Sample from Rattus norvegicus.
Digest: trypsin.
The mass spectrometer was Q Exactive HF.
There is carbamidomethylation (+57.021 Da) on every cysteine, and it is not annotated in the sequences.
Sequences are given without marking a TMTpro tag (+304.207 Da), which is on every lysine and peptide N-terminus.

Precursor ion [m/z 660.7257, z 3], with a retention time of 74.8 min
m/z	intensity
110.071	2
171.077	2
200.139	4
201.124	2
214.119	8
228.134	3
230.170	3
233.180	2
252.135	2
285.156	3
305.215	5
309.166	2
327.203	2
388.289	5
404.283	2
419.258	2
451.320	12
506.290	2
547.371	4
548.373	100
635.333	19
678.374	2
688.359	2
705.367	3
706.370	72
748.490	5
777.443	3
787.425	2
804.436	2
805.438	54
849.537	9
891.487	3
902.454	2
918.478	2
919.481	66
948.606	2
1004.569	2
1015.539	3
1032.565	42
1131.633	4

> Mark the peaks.
y1 +K 451.320 | y2 +P 548.373 | y4 +SL 748.490 | y5 +T 849.537 | y6 +V 948.606 | b1 +N 419.258 | b2 +S 506.290 | b3 +E 635.333 | b4 +A 706.370 | b5 +V 805.438 | b6 +N 919.481 | b7 +L 1032.565 | b8 +V 1131.633 | b4-18 688.359 | b5-18 787.425 | b6-17 902.454 | b7-17 1015.539 | a4 678.374 | a5 777.443 | a6 891.487 | a7 1004.569 | internal-NL-28 200.139 | internal-VT 201.124 | internal-VN 214.119 | internal-NL 228.134 | internal-AVN 285.156 | internal-VNL 327.203 | cleaved tag 305.215

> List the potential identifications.
NSEAVNLVTSLPK [confident]

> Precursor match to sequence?
Calculated m/z: 660.7256; error: +0.2 ppm.

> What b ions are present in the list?
b1, b2, b3, b4, b5, b6, b7 and b8.